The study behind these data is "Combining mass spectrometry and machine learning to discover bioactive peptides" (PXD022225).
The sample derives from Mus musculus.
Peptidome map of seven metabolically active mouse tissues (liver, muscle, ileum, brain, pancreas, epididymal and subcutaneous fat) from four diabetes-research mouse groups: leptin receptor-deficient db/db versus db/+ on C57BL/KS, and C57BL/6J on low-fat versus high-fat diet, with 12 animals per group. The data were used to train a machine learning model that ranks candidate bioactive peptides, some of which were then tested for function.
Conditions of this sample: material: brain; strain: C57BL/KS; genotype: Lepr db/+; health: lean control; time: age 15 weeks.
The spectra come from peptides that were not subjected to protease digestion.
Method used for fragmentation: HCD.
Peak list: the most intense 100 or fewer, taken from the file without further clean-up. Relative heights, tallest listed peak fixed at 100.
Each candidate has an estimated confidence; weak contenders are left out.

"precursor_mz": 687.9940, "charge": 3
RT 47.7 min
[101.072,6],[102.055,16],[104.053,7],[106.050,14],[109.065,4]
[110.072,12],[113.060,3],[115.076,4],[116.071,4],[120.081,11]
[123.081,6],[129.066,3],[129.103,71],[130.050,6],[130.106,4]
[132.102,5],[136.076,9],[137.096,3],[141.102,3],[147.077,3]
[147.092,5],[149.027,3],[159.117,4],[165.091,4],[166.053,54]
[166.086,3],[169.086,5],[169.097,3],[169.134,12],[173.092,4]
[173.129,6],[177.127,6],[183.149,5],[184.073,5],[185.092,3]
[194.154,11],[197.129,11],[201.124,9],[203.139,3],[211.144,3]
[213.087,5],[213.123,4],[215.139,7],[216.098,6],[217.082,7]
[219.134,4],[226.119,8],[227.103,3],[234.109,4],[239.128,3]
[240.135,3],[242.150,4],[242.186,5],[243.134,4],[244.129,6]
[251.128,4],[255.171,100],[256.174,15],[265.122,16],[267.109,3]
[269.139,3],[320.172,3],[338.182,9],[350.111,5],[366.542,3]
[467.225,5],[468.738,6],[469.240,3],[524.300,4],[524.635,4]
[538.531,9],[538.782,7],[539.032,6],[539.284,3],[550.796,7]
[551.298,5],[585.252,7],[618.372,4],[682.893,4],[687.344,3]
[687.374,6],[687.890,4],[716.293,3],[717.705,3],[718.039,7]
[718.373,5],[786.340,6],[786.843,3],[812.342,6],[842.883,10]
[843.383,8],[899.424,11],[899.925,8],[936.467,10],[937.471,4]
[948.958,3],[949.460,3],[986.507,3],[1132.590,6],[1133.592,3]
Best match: SIHETEDPNDNRYLLVM[Oxidation]
Confidence: 99%
Other contenders: none
Calculated mass: 2060.9473 Da | Matched intensity: 26% | Bond coverage: 8 of 16 | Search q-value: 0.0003 | Organism: Mus musculus | Stretches of unproven order: S1-I2, T5-D7, P8-Y13
Peak assignments: {"166.053": "y1", "265.122": "y2", "201.124": "b2", "338.182": "b3", "467.225": "b4", "812.342": "b7", "786.340": "b13²⁺", "842.883": "b14²⁺", "899.424": "b15²⁺", "948.958": "b16²⁺", "320.172": "b3-H2O", "173.129": "a2", "102.055": "imm(E)", "104.053": "imm(M)", "110.072": "imm(H)", "136.076": "imm(Y)", "786.843": "b13²⁺ M+1", "843.383": "b14²⁺ M+1", "899.925": "b15²⁺ M+1", "949.460": "b16²⁺ M+1"}